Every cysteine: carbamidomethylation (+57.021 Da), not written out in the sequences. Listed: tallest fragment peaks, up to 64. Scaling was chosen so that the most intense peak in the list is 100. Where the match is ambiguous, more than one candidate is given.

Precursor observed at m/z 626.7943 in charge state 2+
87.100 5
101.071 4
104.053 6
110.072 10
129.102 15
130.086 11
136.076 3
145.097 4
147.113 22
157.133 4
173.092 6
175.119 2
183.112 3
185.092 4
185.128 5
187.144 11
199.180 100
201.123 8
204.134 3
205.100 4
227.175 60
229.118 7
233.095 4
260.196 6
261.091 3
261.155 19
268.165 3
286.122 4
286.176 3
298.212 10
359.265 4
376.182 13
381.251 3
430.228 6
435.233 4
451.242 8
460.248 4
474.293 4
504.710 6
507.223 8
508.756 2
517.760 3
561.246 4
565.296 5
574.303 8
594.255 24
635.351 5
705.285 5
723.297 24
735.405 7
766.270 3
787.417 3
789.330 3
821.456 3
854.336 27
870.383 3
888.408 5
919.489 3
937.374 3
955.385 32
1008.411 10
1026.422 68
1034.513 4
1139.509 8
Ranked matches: {"LLATMESMN[+0.9840]GGK": "very likely, 90%"}
PTMs: deamidation on N9
Chemical formula: C51H89N13O19S2
Theoretical neutral mass: 1251.5839 Da
Explained intensity: 77%
Source protein: Aldehyde dehydrogenase 1A1 (ALDH1A1, P00352)
Taxon: Homo sapiens
Measured neutral mass: 1251.574 Da
Interpreted peaks:
y1	147.113
y2	204.134
y3	261.155
y4	376.182
y5	507.223
y6	594.255
y7	723.297
y8	854.336
y9	955.385
y10	1026.422
y11	1139.509
b2	227.175
b3	298.212
y1-H2O	129.102
y1-NH3	130.086
y7-H2O	705.285
y9-H2O	937.374
y10-H2O	1008.411
y10-H2O++	504.710
y11-H2O++	561.246
b4-H2O	381.251
a2	199.180
internal AT-CO	145.097
internal LA-CO	157.133
internal AT	173.092
internal LA	185.128
internal TM-CO	205.100
internal TM	233.095
internal ME	261.091
internal LAT-H2O	268.165
internal LAT	286.176
Imm-M	104.053

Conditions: The sample is from Homo sapiens. Recorded for this sample: run type: fraction series; strain: Hep3B; material: cells; health: hepatocellular carcinoma; method: Q Exactive, data-dependent LC-MS/MS; fraction: fraction 5. The experiment used HCD for fragmentation.